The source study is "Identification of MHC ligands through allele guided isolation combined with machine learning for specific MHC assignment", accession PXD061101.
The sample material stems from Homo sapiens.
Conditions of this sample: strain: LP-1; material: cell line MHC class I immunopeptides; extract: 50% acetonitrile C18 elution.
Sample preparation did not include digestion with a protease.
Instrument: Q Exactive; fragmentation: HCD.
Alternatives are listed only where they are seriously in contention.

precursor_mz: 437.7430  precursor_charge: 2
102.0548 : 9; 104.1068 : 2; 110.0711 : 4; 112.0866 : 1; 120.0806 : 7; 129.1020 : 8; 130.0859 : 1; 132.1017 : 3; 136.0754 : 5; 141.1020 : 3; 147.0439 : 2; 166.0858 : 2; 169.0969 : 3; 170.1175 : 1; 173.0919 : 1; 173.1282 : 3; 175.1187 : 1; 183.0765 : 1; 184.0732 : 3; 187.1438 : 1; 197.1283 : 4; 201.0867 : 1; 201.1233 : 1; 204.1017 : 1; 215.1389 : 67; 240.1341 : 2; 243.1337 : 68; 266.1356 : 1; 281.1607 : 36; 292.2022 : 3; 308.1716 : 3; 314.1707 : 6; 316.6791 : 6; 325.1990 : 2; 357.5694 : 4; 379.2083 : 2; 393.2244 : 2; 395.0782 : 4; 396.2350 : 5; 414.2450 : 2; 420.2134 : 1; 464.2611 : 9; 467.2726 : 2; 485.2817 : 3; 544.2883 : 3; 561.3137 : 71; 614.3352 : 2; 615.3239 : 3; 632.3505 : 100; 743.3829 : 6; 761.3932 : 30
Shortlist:
#1 LEAPARAF (99%)
Molecular formula: C40H63N11O11
Monoisotopic mass: 873.4709 Da
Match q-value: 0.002
Protein: Carbohydrate deacetylase (YDJC, A8MPS7)
Residues the ladder does not order: R6-A7
What each peak is:
102.0548 : 9 (immonium E); 104.1068 : 2 (?); 110.0711 : 4 (?); 112.0866 : 1 (immonium R-NH3); 120.0806 : 7 (immonium F); 129.1020 : 8 (?); 130.0859 : 1 (?); 132.1017 : 3 (?); 136.0754 : 5 (?); 141.1020 : 3 (int(AP-CO)); 147.0439 : 2 (?); 166.0858 : 2 (y1); 169.0969 : 3 (int(AP)); 170.1175 : 1 (?); 173.0919 : 1 (int(EA-CO)); 173.1282 : 3 (?); 175.1187 : 1 (?); 183.0765 : 1 (int(EA-H2O)); 184.0732 : 3 (?); 187.1438 : 1 (?); 197.1283 : 4 (?); 201.0867 : 1 (int(EA)); 201.1233 : 1 (?); 204.1017 : 1 (?); 215.1389 : 67 (a2); 240.1341 : 2 (int(APA)); 243.1337 : 68 (b2); 266.1356 : 1 (?); 281.1607 : 36 (y5^2+); 292.2022 : 3 (?); 308.1716 : 3 (?); 314.1707 : 6 (b3); 316.6791 : 6 (y6^2+); 325.1990 : 2 (int(PAR)); 357.5694 : 4 (?); 379.2083 : 2 (?); 393.2244 : 2 (y3); 395.0782 : 4 (?); 396.2350 : 5 (int(APAR)); 414.2450 : 2 (?); 420.2134 : 1 (?); 464.2611 : 9 (y4); 467.2726 : 2 (?); 485.2817 : 3 (?); 544.2883 : 3 (y5-NH3); 561.3137 : 71 (y5); 614.3352 : 2 (?); 615.3239 : 3 (y6-NH3); 632.3505 : 100 (y6); 743.3829 : 6 (y7-H2O); 761.3932 : 30 (y7)